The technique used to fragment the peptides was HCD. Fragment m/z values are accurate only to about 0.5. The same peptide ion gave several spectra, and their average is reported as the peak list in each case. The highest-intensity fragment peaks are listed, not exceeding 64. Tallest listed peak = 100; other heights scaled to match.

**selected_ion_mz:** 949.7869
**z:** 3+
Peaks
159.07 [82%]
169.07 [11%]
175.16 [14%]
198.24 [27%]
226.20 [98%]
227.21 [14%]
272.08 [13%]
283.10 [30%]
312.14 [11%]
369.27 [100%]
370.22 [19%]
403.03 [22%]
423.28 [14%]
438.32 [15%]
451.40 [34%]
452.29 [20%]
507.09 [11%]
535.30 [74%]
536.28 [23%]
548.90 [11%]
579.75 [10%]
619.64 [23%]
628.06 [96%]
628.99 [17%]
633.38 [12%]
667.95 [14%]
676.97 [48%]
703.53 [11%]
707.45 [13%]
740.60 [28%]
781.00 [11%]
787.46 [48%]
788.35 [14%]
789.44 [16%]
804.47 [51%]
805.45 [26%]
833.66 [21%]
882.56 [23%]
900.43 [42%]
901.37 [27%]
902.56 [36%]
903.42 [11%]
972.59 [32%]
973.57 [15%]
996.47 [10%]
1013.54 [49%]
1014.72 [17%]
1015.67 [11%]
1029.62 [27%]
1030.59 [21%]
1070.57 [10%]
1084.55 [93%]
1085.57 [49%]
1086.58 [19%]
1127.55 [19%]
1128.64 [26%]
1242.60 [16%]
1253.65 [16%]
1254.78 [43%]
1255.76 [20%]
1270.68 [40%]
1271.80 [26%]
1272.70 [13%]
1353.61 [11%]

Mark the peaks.
y2 +PR = 272.08 | y3 +P = 369.27 | y4 +S[+79.9663] = 536.28 | y5 +P = 633.38 | y7 +AT = 805.45 | y8 +P = 902.56 | y10 +PA = 1070.57 | y11 +G = 1127.55 | y13++ +PQ = 676.97 | y15++ +PQ = 789.44 | y16++ +W = 882.56 | b3 +SSH = 312.14 | b8 = 787.46 | b9 +L = 900.43 | b10 +L = 1013.54 | b11 +A = 1084.55 | b12 +W = 1270.68 | y4-H3PO4 = 438.32 | y5-H3PO4 = 535.30 | y7-H3PO4 = 707.45 | y8-H3PO4 = 804.47 | y10-H3PO4 = 972.59 | y11-H3PO4 = 1029.62 | y13-H3PO4++ = 628.06 | y13-H2O++ = 667.95 | y15-H3PO4++ = 740.60 | y16-H3PO4++ = 833.66 | y1 or b2 = 175.16 | imm(W) = 159.07 | y3 isotope = 370.22 | b9 isotope = 901.37 | y8 isotope = 903.42 | b10 isotope = 1014.72 | y11-H3PO4 isotope = 1030.59 | b11 isotope = 1085.57 | b12 isotope = 1271.80

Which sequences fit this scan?
SSHTSTADLLAWPQPQGPAPATPS[+79.9663]PPR
Confidence: probable